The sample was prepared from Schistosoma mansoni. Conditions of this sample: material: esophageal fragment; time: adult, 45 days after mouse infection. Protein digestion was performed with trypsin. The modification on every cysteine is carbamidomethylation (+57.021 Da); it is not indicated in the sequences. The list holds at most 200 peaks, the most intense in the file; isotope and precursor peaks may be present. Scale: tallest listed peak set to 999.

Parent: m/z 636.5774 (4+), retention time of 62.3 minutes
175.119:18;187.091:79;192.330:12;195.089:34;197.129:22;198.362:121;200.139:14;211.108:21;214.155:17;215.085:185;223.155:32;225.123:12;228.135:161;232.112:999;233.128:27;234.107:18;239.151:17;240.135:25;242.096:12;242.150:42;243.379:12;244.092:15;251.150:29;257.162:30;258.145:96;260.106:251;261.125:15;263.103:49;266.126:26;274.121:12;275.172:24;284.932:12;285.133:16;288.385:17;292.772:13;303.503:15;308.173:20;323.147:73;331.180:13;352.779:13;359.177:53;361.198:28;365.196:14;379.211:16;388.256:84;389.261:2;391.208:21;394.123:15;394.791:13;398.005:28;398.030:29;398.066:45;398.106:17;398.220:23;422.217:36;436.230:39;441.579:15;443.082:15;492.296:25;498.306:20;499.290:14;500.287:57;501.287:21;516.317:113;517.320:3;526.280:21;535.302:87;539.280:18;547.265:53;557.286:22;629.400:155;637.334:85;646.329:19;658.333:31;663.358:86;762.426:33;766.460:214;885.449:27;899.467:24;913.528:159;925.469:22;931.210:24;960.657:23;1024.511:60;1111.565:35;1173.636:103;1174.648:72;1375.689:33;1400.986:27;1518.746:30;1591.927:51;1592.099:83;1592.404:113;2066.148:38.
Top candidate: CVVQIGHQVFDSPYFHIQLQK (prob. 0.99)
Molecular formula: C117H175N31O31S | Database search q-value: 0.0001
Assignments: a2 = 232.112 | b2 = 260.106 | y6 = 766.460 | int. VQ = 228.135 | y7 = 913.528 | y5 = 629.400 | y4 = 516.317 | y9 = 1173.636 | y2-NH3 = 258.145 | y3 = 388.256 | int. GHQ = 323.147 | y9 isotope = 1174.648 | b3 = 359.177 | int. FD = 263.103 | int. QI = 242.150 | int. QIGH = 436.230 | int. GHQV = 422.217 | int. GH = 195.089 | y11 = 1375.689 | int. HI-CO = 223.155 | int. PYFHI = 658.333 | y2-H2O = 257.162 | int. HI = 251.150 | int. PY-CO = 233.128 | int. HQ = 266.126 | int. HIQL = 492.296 | y2 = 275.172 | int. FHI = 398.220 | int. FHIQ = 526.280 | int. IGH = 308.173 | y4-H2O = 498.306 | int. QI-CO = 214.155 | int. HIQ = 379.211 | int. PY = 261.125 | int. HQV = 365.196 | y4-NH3 = 499.290 | int. VQ-CO = 200.139 | a3 = 331.180 | b2-H2O = 242.096 | y4 isotope = 517.320 | y3 isotope = 389.261